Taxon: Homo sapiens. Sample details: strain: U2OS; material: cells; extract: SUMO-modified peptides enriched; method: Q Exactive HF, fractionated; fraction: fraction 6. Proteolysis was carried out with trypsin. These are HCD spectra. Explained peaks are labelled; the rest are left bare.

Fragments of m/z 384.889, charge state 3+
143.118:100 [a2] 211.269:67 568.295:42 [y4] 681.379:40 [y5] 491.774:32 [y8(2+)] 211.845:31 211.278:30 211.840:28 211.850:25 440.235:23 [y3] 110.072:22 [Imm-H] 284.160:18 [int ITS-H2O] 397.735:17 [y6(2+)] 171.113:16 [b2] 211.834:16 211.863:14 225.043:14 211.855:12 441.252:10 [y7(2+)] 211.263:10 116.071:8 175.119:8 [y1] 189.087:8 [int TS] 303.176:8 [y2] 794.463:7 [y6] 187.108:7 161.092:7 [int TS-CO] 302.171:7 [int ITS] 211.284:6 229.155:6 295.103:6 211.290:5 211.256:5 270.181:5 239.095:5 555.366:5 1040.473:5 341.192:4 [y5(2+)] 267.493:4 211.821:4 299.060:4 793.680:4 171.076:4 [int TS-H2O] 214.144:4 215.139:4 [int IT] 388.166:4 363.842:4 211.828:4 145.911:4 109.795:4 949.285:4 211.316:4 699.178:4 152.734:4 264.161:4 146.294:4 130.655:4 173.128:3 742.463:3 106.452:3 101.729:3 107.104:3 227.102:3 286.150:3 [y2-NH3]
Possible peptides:
#1 GITSLIQHQR	99%
Theoretical neutral mass: 1151.6411 Da
Explained intensity: 49%
Backbone bonds with an ion: 8 of 9
From protein: Zinc finger and SCAN domain-containing protein 12 (ZSCAN12, O43309)
Position in protein: 536-545
Precursor neutral mass: 1151.645 Da